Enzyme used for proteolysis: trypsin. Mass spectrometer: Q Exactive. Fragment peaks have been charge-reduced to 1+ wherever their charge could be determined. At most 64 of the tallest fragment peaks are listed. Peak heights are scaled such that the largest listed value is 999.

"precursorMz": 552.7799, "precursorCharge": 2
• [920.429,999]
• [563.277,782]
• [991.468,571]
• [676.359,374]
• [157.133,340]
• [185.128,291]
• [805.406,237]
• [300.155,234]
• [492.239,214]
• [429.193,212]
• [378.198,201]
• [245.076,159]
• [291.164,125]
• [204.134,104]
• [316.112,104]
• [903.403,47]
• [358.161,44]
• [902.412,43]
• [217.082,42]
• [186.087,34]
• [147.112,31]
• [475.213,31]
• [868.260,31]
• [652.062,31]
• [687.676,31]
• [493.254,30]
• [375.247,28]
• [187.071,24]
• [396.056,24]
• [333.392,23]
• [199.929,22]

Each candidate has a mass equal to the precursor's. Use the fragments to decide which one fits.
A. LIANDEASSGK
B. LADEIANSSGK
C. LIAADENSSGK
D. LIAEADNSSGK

Option B: LADEIANSSGK.

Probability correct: 99%
Ions assigned: 147.112 y1 | 157.133 a2 | 185.128 b2 | 186.087 AN internal | 187.071 AD internal | 204.134 y2 | 217.082 DE-CO internal | 245.076 DE internal | 291.164 y3 | 300.155 b3 | 316.112 ADE internal | 358.161 DEI internal | 378.198 y4 | 429.193 b4 | 475.213 y5-NH3 | 492.239 y5 | 563.277 y6 | 676.359 y7 | 805.406 y8 | 902.412 y9-H2O | 903.403 y9-NH3 | 920.429 y9 | 991.468 y10